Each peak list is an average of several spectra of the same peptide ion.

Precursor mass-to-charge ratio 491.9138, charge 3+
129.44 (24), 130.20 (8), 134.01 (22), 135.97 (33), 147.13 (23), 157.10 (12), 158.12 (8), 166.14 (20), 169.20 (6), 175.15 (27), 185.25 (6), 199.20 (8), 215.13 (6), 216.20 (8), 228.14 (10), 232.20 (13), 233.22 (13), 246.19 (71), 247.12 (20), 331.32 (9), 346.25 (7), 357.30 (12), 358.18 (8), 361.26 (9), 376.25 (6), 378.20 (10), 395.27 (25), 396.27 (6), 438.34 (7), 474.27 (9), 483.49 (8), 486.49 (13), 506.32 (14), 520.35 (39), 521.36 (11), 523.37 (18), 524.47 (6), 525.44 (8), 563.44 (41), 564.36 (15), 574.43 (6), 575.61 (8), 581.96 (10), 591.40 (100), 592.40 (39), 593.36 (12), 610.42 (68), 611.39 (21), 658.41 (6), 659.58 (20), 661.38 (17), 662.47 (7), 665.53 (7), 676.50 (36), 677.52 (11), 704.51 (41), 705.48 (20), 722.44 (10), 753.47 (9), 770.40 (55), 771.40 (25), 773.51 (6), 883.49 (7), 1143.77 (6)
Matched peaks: 175.15 [y1], 232.20 [y2], 395.27 [y3], 523.37 [y4], 610.42 [y5], 770.40 [y6], 883.49 [y7], 659.58 [y11(2+)], 357.30 [b3], 520.35 [b4], 591.40 [b5], 704.51 [b6], 157.10 [y1-H2O], 215.13 [y2-NH3], 378.20 [y3-NH3], 506.32 [y4-NH3], 574.43 [b5-NH3], 216.20 [a2], 563.44 [a5], 135.97 [Y immonium], 396.27 [y3 13C], 521.36 [b4 13C], 524.47 [y4 13C], 592.40 [b5 13C], 611.39 [y5 13C], 705.48 [b6 13C], 771.40 [y6 13C]
Best candidate: RSLYALC(cam)SQYGR
Posterior probability: 99%
Chemical formula: C63H100N20O19S
Matched intensity: 59%

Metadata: The biological material was derived from Zea mays. Method used for fragmentation: HCD. Fragment tolerance: 0.5 m/z.